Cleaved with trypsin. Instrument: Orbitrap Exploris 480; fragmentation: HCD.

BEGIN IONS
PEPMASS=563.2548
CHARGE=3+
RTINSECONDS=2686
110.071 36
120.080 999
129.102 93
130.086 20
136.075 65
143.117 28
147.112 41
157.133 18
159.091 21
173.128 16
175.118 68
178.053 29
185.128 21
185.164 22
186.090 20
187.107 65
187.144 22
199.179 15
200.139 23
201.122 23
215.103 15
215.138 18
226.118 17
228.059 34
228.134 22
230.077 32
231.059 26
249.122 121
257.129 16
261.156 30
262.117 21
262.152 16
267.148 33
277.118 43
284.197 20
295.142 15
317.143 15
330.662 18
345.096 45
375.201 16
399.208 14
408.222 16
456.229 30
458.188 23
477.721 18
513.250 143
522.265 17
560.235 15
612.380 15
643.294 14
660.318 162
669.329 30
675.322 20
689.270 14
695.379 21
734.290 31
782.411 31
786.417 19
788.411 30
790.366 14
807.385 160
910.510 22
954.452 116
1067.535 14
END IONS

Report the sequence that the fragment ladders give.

Taking the precursor at m/z 563.2548 with its charge of 3+, we get a neutral mass of 1686.743 Da.

Take water plus a proton (19.018) as the start and read the y series from the C-terminus:
y1 175.118: +156.100 = R
y2 262.152: +87.034 = S
y3 399.208: +137.056 = H
y4 456.229: +57.021 = G
y5 513.250: +57.021 = G
y6 660.318: +147.068 = F
y7 807.385: +147.067 = F
y8 954.452: +147.067 = F
y9 1067.535: +113.083 = L/I
MH+ minus the last y ion: 620.21 = residues left unassigned

b ladder, starting at 1.007 for a proton, read from the N-terminus:
b2 277.118: +276.111 = a gap, perhaps E + F
b? 734.290: +457.172 = residues left unassigned

From b 277.118, y 1067.535 and the neutral mass: 344.10 = residues left unassigned

These singly charged ions give only part of the sequence: [276.111][344.10]LFFFGGHSR. I and L are not distinguished.

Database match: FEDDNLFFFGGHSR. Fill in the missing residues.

- FE: calculated 276.111, observed 276.111
- DDN: calculated 344.097, observed 344.10
The peptide's calculated mass is 1686.743 Da.

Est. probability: 99%
Labelled peaks: y1 at 175.118; y2 at 262.152; y3 at 399.208; y4 at 456.229; y5 at 513.250; y5^2 at 257.129; y6 at 660.318; y6^2 at 330.662; y7 at 807.385; y8 at 954.452; y9 at 1067.535; b2 at 277.118; b6 at 734.290; y6-NH3 at 643.294; y7-NH3 at 790.366; a2 at 249.122; int(NL-CO) at 200.139; int(NL) at 228.134; int(DN) at 230.077; int(DD) at 231.059; int(LF) at 261.156; int(FGG) at 262.117; int(FF-CO) at 267.148; int(FF) at 295.142; int(NLF) at 375.201; int(DDNL) at 458.188; int(NLFF) at 522.265; immonium H at 110.071; immonium F at 120.080